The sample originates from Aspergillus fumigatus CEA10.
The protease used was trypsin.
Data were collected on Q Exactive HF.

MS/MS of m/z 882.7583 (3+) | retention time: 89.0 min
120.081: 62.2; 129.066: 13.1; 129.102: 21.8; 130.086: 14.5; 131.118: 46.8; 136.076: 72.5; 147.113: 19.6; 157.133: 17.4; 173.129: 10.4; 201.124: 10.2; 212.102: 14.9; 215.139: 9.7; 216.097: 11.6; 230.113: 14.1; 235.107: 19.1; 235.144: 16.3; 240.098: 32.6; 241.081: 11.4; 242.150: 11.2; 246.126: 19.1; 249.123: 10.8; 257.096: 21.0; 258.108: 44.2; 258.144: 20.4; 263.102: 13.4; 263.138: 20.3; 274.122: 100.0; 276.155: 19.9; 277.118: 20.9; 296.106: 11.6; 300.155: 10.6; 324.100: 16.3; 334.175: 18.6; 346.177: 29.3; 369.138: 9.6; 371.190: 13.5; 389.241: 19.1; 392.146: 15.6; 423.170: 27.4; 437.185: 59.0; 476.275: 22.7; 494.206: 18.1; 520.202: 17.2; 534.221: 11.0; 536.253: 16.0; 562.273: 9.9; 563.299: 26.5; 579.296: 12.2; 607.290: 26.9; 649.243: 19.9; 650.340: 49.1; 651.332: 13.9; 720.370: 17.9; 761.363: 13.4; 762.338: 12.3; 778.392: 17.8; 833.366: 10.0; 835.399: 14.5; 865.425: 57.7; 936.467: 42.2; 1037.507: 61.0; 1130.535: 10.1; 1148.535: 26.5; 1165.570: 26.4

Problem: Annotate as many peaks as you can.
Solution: y1+ +K at 147.113 | y2+ +E at 276.155 | y3+ +L at 389.241 | y4+ +S at 476.275 | y5+ +S at 563.299 | y6+ +S at 650.340 | y7+ +Q at 778.392 | y8+ +S at 865.425 | y9+ +A at 936.467 | y10+ +T at 1037.507 | y11+ +Q at 1165.570 | b2+ +LC[+57.0215] at 274.122 | b3+ +Y at 437.185 | b4+ +V at 536.253 | b5+ +A at 607.290 | b6+ +L at 720.370 | b7+ +D at 835.399 | y1-H2O+ at 129.102 | y1-NH3+ at 130.086 | y2-H2O+ at 258.144 | y7-NH3+ at 761.363 | y11-NH3+ at 1148.535 | a2+ at 246.126 | a5+ at 579.296 | internal SL-CO at 173.129 | internal SL at 201.124 | internal QT-H2O at 212.102 | internal SQ at 216.097 | internal QT at 230.113 | internal DF-CO at 235.107 | internal YV-CO at 235.144 | internal EQ-H2O at 240.098 | internal IQ at 242.150 | internal FE-CO at 249.123 | internal EQ at 258.108 | internal DF at 263.102 | internal YV at 263.138 | internal FE at 277.118 | internal C[+57.0215]Y-CO at 296.106 | internal ALD at 300.155 | internal C[+57.0215]Y at 324.100 | internal YVA at 334.175 | internal QEI at 371.190 | internal DFE at 392.146 | internal C[+57.0215]YV at 423.170 | internal C[+57.0215]YVA at 494.206 | internal DFEQ at 520.202 | internal FEQE at 534.221 | immonium F at 120.081 | immonium Y at 136.076

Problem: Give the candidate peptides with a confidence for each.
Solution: LC[+57.0215]YVALDFEQEIQTASQSSSLEK (99%)

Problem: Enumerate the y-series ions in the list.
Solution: y1, y2, y3, y4, y5, y6, y7, y8, y9, y10 and y11.

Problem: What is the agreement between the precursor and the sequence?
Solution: The calculated m/z comes out at 882.7583, for an error of 0.0 ppm.

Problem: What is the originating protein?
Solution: Actin, gamma (KXV57_000821, A0A229Y1F7), residues 229 to 251.